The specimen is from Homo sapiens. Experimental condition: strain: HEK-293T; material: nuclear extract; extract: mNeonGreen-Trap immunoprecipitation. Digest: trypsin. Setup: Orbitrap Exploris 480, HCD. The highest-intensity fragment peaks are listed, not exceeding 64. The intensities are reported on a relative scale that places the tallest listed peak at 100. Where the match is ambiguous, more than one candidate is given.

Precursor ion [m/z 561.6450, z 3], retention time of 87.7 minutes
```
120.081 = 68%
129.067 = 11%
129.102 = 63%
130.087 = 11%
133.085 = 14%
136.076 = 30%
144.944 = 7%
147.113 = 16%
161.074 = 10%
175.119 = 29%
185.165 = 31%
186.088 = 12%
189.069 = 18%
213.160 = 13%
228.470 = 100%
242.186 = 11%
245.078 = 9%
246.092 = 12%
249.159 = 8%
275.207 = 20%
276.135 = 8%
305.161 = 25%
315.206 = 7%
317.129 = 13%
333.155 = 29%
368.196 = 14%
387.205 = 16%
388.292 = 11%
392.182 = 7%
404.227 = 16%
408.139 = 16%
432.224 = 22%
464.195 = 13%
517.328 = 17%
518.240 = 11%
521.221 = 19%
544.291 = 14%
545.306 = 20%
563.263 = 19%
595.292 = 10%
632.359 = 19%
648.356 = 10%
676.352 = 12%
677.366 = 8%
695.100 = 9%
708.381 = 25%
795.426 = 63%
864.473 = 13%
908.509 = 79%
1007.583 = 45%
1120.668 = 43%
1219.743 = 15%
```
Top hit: MGGAFVLVLYDEIKK (0.50); or MGGAFVLVLYDELKK (0.50)
Leucine and isoleucine cannot be told apart here.
Explained peaks (first sequence): immonium F (120.081), internal GA (129.067), y1-H2O (129.102), y1-NH3 (130.087), immonium Y (136.076), y1 (147.113), a2 (161.074), internal VL-CO (185.165), internal GGA (186.088), b2 (189.069), internal VL (213.160), internal IK (242.186), internal DE (245.078), b3 (246.092), y2 (275.207), internal GAF (276.135), b4 (317.129), internal GGAF (333.155), y3 (388.292), internal LYD (392.182), internal YDE (408.139), b5 (464.195), y4 (517.328), internal LYDE (521.221), b6 (563.263), y5 (632.359), a7 (648.356), b7 (676.352), y6 (795.426), y7 (908.509), y8 (1007.583), y9 (1120.668), y10 (1219.743)